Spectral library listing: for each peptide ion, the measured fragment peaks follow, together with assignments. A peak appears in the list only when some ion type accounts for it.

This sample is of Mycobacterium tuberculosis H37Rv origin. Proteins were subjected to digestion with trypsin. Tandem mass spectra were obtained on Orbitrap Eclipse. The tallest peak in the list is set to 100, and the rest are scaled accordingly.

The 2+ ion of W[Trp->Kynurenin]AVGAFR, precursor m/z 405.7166
620.356 [100%] = y6
549.319 [63%] = y5
489.248 [32%] = b5
450.249 [62%] = y4
433.223 [15%] = y4-NH3
305.163 [37%] = y2-NH3
175.119 [92%] = y1
163.087 [22%] = a1
158.092 [32%] = y1-NH3
120.081 [54%] = immonium F
Match confidence: fairly confident, 90%

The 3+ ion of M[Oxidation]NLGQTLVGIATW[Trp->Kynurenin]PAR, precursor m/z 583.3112
974.538 [34%] = y9
930.469 [12%] = b9
913.453 [12%] = b9-NH3
875.472 [100%] = y8
857.454 [12%] = y8-H2O
818.452 [22%] = y7
774.385 [23%] = b7
757.361 [16%] = b7-NH3
705.368 [93%] = y6
661.301 [32%] = b6
643.287 [26%] = b6-H2O
634.332 [70%] = y5
533.285 [20%] = y4
516.258 [15%] = y4-NH3
375.171 [12%] = b3
343.209 [44%] = y3
326.180 [12%] = y3-NH3
262.085 [12%] = b2
175.119 [53%] = y1
Match confidence: fairly confident, 90%